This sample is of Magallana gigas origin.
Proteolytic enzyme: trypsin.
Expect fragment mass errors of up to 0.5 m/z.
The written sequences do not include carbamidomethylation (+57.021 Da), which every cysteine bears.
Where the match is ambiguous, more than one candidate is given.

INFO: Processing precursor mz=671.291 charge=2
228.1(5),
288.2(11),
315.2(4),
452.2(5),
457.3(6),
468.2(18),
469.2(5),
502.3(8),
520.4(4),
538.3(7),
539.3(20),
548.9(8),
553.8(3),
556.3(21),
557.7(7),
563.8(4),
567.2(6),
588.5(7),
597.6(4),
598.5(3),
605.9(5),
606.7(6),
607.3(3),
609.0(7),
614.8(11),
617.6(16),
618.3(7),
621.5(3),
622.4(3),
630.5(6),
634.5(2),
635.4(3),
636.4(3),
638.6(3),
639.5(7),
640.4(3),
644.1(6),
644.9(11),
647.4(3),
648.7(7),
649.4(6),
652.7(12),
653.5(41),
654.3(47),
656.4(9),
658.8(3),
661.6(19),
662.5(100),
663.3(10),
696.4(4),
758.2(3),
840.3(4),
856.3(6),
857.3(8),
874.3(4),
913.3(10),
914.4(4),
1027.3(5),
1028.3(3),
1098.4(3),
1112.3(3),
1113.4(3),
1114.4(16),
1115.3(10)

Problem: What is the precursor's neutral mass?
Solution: 1340.567 Da, obtained as 2 × (m/z − 1.00728).

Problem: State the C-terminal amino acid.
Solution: K, lysine.

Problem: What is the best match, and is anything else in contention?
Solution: INSNGCEVSM(+15.99)SK
Estimated confidence: confident

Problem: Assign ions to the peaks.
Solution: 228.1 -> b2; 315.2 -> b3; 468.2 -> y4 or b5-H2O; 567.2 -> y5; 614.8 -> y11^2; 662.5 -> precursor-H2O^2; 696.4 -> y6; 758.2 -> b7-NH3; 857.3 -> b8-NH3; 874.3 -> b8; 913.3 -> y8; 914.4 -> y8 M+1; 1027.3 -> y9; 1028.3 -> y9 M+1; 1114.4 -> y10; 1115.3 -> y10 M+1

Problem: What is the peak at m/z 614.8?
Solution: What appears at m/z 614.8 is y11^2, namely the last 11 residues (NSNGCEVSMSK), charge 2+.

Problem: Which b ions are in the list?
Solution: b2, b3 and b8.